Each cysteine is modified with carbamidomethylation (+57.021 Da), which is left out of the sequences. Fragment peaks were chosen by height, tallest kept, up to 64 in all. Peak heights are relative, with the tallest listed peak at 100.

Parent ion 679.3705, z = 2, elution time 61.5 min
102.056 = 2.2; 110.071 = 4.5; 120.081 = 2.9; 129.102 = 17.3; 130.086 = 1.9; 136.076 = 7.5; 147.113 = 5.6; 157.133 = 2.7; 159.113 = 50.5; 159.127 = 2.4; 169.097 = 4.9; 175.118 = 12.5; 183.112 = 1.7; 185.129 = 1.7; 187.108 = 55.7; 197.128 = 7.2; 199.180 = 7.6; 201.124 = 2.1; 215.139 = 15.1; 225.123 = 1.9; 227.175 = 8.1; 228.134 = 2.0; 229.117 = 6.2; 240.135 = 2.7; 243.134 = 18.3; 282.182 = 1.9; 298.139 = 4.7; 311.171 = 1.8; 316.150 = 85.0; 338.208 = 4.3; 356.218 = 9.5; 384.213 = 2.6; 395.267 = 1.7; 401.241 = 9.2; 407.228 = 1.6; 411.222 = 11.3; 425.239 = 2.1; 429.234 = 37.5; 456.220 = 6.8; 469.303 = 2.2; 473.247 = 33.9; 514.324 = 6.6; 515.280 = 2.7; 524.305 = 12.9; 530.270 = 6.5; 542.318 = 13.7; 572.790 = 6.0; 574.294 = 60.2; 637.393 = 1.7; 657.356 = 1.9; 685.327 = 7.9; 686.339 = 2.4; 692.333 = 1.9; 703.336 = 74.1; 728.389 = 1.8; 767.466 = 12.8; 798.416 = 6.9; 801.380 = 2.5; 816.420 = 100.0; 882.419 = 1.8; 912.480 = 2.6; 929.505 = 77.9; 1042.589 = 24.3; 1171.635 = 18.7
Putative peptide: SVEILLETPNSR (secure)
Molecular formula: C58H100N16O21; Monoisotopic mass: 1356.7249 Da; Precursor error: +1.1 ppm; Intensity explained: 88%; Species: Nasonia vitripennis; Stretches of unproven order: S1-V2, P9-S11
Annotation: 175.118 = y1, 473.247 = y4, 574.294 = y5, 703.336 = y6, 816.420 = y7, 929.505 = y8, 1042.589 = y9, 1171.635 = y10, 187.108 = b2, 316.150 = b3, 429.234 = b4, 542.318 = b5, 456.220 = y4-NH3, 685.327 = y6-H2O, 798.416 = y7-H2O, 912.480 = y8-NH3, 169.097 = b2-H2O, 298.139 = b3-H2O, 411.222 = b4-H2O, 524.305 = b5-H2O, 637.393 = b6-H2O, 159.113 = a2, 401.241 = a4, 514.324 = a5, 199.180 = internal IL-CO, 201.124 = internal VE-CO, 215.139 = internal EI-CO, 225.123 = internal EI-H2O, 227.175 = internal IL, 229.117 = internal VE, 243.134 = internal EI, 338.208 = internal EIL-H2O, 356.218 = internal EIL, 469.303 = internal EILL, 102.056 = imm E

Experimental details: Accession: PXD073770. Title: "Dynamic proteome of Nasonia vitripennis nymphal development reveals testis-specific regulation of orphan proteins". Sample organism: Nasonia vitripennis. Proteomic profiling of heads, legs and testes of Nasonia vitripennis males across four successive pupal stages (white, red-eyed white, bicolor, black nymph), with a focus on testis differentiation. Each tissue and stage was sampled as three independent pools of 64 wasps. Digest: trypsin. Instrument | Q Exactive HF.